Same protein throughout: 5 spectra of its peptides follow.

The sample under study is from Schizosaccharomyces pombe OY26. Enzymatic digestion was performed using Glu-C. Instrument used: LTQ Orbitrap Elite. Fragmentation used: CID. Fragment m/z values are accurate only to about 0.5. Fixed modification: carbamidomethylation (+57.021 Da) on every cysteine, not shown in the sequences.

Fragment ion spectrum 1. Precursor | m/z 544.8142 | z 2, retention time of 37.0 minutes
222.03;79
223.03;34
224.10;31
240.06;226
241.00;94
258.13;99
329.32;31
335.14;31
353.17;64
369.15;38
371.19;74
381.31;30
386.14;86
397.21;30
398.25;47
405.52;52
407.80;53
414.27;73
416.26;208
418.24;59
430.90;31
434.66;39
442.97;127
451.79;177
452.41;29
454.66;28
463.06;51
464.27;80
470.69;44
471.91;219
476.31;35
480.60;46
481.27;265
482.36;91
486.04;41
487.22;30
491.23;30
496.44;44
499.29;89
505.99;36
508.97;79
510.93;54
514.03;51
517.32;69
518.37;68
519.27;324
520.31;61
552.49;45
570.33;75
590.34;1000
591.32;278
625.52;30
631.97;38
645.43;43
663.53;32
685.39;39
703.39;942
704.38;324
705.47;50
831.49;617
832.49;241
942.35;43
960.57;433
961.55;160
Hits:
1) KEKLATRGW	0.99
Marked peaks: 590.34 (y5) | 703.39 (y6) | 831.49 (y7) | 960.57 (y8) | 704.38 (y6 isotope) | 519.27 (y4) | 591.32 (y5 isotope) | 481.27 (b4-H2O) | 832.49 (y7 isotope) | 240.06 (b2-H2O) | 471.91 (y8-H2O++) | 416.26 (y7++) | 961.55 (y8 isotope) | 442.97 (b8++) | 258.13 (b2) | 482.36 (b4-H2O isotope) | 499.29 (b4) | 386.14 (b3) | 570.33 (b5) | 520.31 (y4 isotope) | 418.24 (y3) | 685.39 (y6-H2O) | 369.15 (b3-NH3)

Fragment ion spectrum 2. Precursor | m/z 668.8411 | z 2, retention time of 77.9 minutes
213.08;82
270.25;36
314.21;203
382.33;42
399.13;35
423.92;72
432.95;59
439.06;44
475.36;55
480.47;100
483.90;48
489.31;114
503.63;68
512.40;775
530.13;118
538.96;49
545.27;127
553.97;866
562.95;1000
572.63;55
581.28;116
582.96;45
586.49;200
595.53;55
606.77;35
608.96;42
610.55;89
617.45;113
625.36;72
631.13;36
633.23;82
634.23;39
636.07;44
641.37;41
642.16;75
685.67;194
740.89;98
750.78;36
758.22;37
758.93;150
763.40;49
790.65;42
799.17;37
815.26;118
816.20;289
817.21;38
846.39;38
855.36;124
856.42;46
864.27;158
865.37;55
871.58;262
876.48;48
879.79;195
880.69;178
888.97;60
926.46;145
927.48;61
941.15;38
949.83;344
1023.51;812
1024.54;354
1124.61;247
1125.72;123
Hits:
1) VLTPADDINHIE	0.99
Marked peaks: 562.95 (y10++) | 553.97 (y10-H2O++) | 1023.51 (y9) | 512.40 (y4 or y9++) | 1024.54 (y9 isotope) | 1124.61 (y10) | 314.21 (b3) | 926.46 (y8) | 855.36 (y7) | 1125.72 (y10 isotope) | 610.55 (y11-H2O++) | 213.08 (b2) | 625.36 (y5) | 927.48 (y8 isotope) | 856.42 (y7 isotope)

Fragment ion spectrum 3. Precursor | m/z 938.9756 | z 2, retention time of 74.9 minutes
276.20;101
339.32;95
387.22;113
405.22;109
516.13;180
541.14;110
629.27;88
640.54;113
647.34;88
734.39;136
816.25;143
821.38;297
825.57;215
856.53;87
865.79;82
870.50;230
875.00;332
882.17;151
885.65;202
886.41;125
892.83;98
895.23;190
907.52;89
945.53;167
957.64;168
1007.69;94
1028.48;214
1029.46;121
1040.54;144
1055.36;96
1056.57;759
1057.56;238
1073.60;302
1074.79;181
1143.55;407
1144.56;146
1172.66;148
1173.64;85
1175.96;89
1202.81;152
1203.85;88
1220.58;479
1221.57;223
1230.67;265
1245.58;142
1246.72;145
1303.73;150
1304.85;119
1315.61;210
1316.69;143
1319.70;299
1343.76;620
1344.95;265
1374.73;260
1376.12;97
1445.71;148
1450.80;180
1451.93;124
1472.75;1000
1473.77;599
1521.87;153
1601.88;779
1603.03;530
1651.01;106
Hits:
1) NLGAAMVGRSVSSLEEKE	0.99
Marked peaks: 1472.75 (b15) | 1601.88 (b16) | 1056.57 (b11) | 1343.76 (b14) | 1473.77 (b15 isotope) | 1603.03 (b16 isotope) | 1220.58 (y11) | 1143.55 (b12) | 1319.70 (y12) | 821.38 (y7) | 1230.67 (b13) | 1344.95 (b14 isotope) | 1057.56 (b11 isotope) | 870.50 (b9) | 1221.57 (y11 isotope) | 825.57 (y16++) | 1450.80 (y13) | 957.64 (b10) | 1521.87 (y14) | 882.17 (y17++) | 1144.56 (b12 isotope) | 734.39 (y6) | 1451.93 (y13 isotope) | 387.22 (y3-H2O) | 405.22 (y3) | 276.20 (y2) | 339.32 (b4-NH3) | 629.27 (a7 or y5-H2O) | 647.34 (y5)

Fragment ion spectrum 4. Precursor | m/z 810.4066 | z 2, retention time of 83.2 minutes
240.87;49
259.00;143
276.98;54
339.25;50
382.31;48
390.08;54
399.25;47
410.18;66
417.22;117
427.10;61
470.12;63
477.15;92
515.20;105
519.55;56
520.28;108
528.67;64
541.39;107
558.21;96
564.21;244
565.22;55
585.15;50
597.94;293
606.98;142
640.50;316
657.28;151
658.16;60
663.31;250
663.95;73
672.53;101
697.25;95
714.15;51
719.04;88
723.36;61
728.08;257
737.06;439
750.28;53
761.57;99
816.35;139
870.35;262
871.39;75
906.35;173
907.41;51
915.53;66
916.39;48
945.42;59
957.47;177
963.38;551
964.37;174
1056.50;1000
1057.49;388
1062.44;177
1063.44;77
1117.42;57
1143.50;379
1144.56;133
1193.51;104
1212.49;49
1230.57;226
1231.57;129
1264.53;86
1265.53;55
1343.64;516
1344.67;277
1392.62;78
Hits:
1) NLGAAMVGRSVSSLEE	0.99
Marked peaks: 1056.50 (b11) | 963.38 (y9) | 1343.64 (b14) | 737.06 (b15++) | 1057.49 (b11 isotope) | 1143.50 (b12) | 1344.67 (b14 isotope) | 870.35 (b9) | 663.31 (y6) | 564.21 (y5) | 1230.57 (b13) | 957.47 (b10) | 1062.44 (y10) | 964.37 (y9 isotope) | 906.35 (y8) | 657.28 (b7) | 259.00 (y2-H2O) | 1144.56 (b12 isotope) | 1231.57 (b13 isotope) | 1193.51 (y11) | 672.53 (b14++) | 558.21 (b6) | 697.25 (b8-NH3) | 477.15 (y4) | 1264.53 (y12) | 1392.62 (y14) | 1063.44 (y10 isotope) | 871.39 (b9 isotope) | 410.18 (b5-NH3) | 427.10 (b5) | 658.16 (b7 isotope) | 945.42 (y9-H2O) | 1265.53 (y12 isotope) | 565.22 (y5 isotope) | 276.98 (y2) | 390.08 (y3) | 750.28 (y7) | 714.15 (b8) | 907.41 (y8 isotope) | 339.25 (b4-NH3) | 1212.49 (b13-H2O) | 399.25 (a5)

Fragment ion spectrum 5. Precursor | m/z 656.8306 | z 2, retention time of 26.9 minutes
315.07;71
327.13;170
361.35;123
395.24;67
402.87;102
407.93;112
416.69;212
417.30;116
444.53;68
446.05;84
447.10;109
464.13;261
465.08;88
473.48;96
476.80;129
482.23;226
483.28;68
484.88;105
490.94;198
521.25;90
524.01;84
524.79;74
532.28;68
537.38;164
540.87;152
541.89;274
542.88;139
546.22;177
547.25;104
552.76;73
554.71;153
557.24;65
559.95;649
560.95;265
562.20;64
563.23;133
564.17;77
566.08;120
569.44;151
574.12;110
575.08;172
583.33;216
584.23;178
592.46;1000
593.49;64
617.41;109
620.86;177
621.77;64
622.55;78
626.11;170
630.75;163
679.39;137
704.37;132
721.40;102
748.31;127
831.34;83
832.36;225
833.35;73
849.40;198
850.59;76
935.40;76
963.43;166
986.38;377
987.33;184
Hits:
1) AVRHTRQMQGE	0.99
Marked peaks: 986.38 (y8) | 464.13 (y4 or b4) | 849.40 (b7 or y7) | 987.33 (y8 isotope) | 327.13 (b3) | 963.43 (b8-NH3) | 704.37 (b6-NH3) | 748.31 (y6) | 574.12 (y5-H2O) | 447.10 (y4-NH3 or b4-NH3) | 721.40 (b6) | 831.34 (y7-H2O or b7-H2O) | 315.07 (y3-H2O)

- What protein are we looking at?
  Probable pyridoxal 5'-phosphate synthase subunit PDX1 (snz1, O14027).

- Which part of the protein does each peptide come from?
  VLTPADDINHIE (108-119), AVRHTRQMQGE (162-172), NLGAAMVGRSVSSLEE (272-287), NLGAAMVGRSVSSLEEKE (272-289), KEKLATRGW (288-296).

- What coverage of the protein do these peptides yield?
  48 of 296 residues, which is 16%.